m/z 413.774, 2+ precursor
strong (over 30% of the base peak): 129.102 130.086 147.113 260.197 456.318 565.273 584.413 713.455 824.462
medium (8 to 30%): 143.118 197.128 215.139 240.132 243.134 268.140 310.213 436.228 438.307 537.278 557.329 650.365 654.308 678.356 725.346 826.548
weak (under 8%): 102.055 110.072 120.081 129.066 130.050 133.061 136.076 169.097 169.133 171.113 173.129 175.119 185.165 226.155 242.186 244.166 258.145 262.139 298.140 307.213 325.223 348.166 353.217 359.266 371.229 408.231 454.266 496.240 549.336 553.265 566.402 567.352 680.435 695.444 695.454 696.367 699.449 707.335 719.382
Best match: IEKPVLK, probability 99%
PTMs: none; Elemental formula: C39H71N9O10; Bond coverage: 6 of 6; Protein: 60S ribosomal protein L2, putative (Tb05.28F8.80, Q57W56); Protein positions: 175-181; Measured neutral mass: 825.533 Da; Order taken from the database: none
Interpreted peaks:
102.055  imm. E
129.102  y1-H2O
130.086  y1-NH3
147.113  y1
215.139  a2
242.186  y2-H2O
243.134  b2
260.197  y2
310.213  int. PVL
325.223  int. KPV
353.217  b3-H2O
359.266  y3
371.229  b3
438.307  y4-H2O
454.266  int. EKPV
456.318  y4
549.336  b5-H2O
567.352  b5
584.413  y5
680.435  b6
695.444  y6-H2O
713.455  y6

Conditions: The origin of the sample is Trypanosoma brucei. Recorded for this sample: material: cells; time: bloodstream form. Digestion of the proteins employed trypsin. Analysis was carried out on Q Exactive. Multiply charged fragments may be listed at their singly charged m/z, since the data were charge-deconvoluted.